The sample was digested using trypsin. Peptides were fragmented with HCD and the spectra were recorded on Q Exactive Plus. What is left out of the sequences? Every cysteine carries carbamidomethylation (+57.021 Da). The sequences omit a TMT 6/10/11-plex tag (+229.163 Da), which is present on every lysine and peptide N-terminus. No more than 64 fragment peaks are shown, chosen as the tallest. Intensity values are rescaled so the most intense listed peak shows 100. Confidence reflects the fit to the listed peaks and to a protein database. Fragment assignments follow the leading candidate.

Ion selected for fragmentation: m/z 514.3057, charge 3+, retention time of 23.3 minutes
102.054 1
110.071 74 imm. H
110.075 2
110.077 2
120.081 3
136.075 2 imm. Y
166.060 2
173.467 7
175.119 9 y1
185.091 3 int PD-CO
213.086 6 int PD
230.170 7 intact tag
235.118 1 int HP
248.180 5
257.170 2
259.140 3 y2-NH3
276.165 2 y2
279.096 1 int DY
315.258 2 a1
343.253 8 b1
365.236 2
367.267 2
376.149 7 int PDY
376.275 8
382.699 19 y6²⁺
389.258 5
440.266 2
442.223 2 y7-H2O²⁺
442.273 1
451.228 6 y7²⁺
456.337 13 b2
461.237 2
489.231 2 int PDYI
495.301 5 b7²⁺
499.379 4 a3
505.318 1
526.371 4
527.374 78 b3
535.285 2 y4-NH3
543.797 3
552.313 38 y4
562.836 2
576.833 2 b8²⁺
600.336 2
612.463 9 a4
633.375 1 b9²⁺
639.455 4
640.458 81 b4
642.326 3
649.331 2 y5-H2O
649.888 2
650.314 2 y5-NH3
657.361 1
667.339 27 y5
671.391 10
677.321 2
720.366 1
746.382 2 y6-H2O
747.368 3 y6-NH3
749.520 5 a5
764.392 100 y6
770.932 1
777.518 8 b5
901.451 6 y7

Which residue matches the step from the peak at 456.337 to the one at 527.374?
The spacing comes out at 71.037. That corresponds to alanine (A), residue mass 71.037.

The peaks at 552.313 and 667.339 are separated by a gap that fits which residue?
Gap of 115.026 observed, consistent with residue mass 115.027 for aspartate (D).

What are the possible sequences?
LLAIHPDYITR 0.99

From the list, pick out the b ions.
b1, b2, b3, b4, b5, b7, b8 and b9.

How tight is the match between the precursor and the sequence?
The theoretical m/z is 514.3065, which gives an error of -1.5 ppm.

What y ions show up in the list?
y1, y2, y4, y5, y6 and y7.

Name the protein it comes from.
Sm domain-containing protein (CTHT_0032950, G0S5H2, Chaetomium thermophilum), residues 342 to 352.